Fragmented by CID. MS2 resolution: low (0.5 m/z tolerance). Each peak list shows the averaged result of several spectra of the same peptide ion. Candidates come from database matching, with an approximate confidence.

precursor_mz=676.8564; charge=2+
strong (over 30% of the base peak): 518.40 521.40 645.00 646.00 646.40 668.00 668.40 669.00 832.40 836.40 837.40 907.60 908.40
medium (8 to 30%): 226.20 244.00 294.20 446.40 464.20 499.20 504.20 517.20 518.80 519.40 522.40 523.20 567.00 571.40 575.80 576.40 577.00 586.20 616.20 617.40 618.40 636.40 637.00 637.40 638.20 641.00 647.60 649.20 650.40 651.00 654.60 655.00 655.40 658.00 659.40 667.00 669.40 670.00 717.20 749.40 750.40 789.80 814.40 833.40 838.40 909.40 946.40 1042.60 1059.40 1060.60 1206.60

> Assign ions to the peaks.
294.20 -> y2 | 446.40 -> b4 | 499.20 -> b5-H2O | 517.20 -> b5 | 518.40 -> y9++ | 521.40 -> y4 | 522.40 -> y4 M+1 | 575.80 -> y10++ | 618.40 -> y5-H2O | 636.40 -> y5 | 668.00 -> parent-H2O++ | 749.40 -> y6 | 814.40 -> b8-H2O | 832.40 -> b8 | 833.40 -> b8 M+1 | 836.40 -> y7 | 837.40 -> y7 M+1 | 907.60 -> y8 | 908.40 -> y8 M+1 | 946.40 -> b9 | 1042.60 -> b10-NH3 | 1206.60 -> b11

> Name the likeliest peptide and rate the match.
TTDKASLDNIFK
Match confidence: almost certain

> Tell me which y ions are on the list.
y2, y4, y5, y6, y7, y8, y9 and y10.